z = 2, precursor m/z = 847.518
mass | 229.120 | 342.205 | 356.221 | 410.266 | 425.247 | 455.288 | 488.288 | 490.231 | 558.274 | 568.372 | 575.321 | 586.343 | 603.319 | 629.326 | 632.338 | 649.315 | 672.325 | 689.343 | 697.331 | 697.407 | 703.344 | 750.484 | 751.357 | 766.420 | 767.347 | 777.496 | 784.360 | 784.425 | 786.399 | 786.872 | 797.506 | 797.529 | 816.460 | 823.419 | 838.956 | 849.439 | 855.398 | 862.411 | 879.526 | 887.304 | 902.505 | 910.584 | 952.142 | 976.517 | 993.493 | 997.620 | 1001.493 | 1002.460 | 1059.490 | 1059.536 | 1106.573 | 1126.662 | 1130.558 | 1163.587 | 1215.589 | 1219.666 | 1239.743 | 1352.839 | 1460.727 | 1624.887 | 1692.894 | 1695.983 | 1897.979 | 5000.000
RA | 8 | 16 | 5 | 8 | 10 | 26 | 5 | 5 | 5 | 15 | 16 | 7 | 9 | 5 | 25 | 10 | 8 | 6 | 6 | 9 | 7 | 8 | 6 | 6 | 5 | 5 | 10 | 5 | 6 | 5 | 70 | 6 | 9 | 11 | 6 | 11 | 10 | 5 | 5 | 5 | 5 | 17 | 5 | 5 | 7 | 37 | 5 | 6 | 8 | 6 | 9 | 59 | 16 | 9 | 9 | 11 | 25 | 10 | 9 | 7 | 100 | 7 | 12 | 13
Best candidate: DLIIIESLPWLLLR (99%)
Modifications: none
Elemental formula: C82H136N18O20
Bond coverage: 7 of 13
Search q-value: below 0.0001
Stretches of unproven order: D1-L2, P9-R14
What each peak is:
229.120  b2
342.205  b3
356.221  IIE internal
455.288  b4
568.372  b5
697.407  b6
797.506  y6
879.526  b8-H2O
910.584  y7
997.620  y8
1126.662  y9
1239.743  y10
1352.839  y11

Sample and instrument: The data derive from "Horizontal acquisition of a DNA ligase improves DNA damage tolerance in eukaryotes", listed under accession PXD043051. Sample source (organism): Adineta vaga. Sample conditions: material: whole animal soluble protein extract. Proteolysis was carried out with trypsin. Mass spectrometer used: timsTOF Pro.